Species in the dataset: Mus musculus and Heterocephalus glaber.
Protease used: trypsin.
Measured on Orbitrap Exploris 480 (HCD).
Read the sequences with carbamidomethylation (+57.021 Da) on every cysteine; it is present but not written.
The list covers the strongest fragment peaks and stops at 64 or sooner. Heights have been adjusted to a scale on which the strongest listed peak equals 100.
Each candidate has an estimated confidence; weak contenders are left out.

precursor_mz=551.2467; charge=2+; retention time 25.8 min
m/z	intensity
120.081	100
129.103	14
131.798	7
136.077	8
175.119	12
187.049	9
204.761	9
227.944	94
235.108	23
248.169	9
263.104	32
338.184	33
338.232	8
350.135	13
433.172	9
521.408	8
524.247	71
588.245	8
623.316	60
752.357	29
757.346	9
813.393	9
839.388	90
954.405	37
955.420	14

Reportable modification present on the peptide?
No, none to report.

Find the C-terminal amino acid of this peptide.
R, arginine.

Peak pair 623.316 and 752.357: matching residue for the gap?
Measured gap 129.041 versus residue mass 129.043: a match to glutamate (E).

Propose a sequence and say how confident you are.
FDSEVGEYR
Est. probability: 0.99

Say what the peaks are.
imm F at 120.081; imm Y at 136.077; y1 at 175.119; a2 at 235.108; b2 at 263.104; y2 at 338.184; b3 at 350.135; y4 at 524.247; y5 at 623.316; y6 at 752.357; y7 at 839.388; y8 at 954.405

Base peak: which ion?
m/z 120.081 is labelled imm F, which refers to the immonium ion of phenylalanine.

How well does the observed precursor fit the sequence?
That is an error of +1.3 ppm, since the calculated m/z is 551.2460.

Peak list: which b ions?
b2 and b3.

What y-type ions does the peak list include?
y1, y2, y4, y5, y6, y7 and y8.